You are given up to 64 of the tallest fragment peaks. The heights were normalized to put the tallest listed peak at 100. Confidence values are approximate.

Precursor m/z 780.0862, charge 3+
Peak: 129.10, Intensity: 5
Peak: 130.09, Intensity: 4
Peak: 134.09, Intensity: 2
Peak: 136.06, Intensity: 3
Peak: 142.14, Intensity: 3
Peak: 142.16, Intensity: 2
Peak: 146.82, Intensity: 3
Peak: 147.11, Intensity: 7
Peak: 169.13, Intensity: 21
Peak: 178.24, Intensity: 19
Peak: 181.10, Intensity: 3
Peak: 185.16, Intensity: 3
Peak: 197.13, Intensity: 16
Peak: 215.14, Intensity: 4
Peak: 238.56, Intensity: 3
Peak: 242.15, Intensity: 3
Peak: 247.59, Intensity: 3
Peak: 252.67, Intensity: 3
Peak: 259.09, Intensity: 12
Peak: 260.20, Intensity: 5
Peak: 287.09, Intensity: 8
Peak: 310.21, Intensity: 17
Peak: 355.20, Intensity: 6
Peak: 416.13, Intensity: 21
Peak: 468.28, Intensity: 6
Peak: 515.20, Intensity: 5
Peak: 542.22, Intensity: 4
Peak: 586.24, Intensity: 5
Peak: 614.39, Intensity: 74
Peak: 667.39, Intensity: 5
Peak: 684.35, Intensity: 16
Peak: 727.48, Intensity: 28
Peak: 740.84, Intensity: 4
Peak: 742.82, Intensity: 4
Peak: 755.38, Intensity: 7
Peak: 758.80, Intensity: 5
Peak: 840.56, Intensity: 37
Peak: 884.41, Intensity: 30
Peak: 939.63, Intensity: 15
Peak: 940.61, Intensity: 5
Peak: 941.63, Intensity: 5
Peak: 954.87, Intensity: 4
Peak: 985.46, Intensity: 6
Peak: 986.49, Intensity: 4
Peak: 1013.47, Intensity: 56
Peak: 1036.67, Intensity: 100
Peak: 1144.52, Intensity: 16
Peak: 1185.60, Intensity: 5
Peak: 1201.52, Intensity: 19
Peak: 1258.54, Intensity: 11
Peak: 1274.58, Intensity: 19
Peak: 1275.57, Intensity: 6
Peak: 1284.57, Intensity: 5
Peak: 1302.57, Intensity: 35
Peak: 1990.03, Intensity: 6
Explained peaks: 147.11 (y1 +K); 260.20 (y2 +L); 614.39 (y6); 727.48 (y7 +L); 840.56 (y8 +I); 939.63 (y9 +V); 1036.67 (y10 +P); 684.35 (b6); 755.38 (b7 +A); 884.41 (b8 +E); 1013.47 (b9 +E); 1144.52 (b10 +M); 1201.52 (b11 +G); 1302.57 (b12 +T); 129.10 (y1-H2O); 130.09 (y1-NH3); 1284.57 (b12-H2O); 740.84 (b14-H2O^2); 1274.58 (a12); 169.13 (int. PV-CO); 197.13 (int. PV); 259.09 (int. EE); 310.21 (int. PVI); 355.20 (int. GTPV); 468.28 (int. PTGVL)
Possible sequences:
1. LRGNQDAEEMGTPVILPTGVLK (0.99)
Modified residues: none | Chemical formula: C101H172N28O33S | Precursor error: +0.2 ppm | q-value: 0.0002 | Protein: Nuclear pore complex protein Nup153 (LOC113506133, A0A7E5WVF1) | Position in protein: 378-399 | Taxon: Trichoplusia ni | Precursor neutral mass: 2337.237 Da | Residues the ladder does not order: L1-D6, P17-V20

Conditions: Species in the dataset: Spodoptera frugiperda and Trichoplusia ni. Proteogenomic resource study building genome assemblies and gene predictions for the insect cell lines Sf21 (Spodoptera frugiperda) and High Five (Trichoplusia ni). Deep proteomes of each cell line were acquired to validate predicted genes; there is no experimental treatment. The digest was prepared with trypsin. Note that fragments of known charge are reported as if singly charged.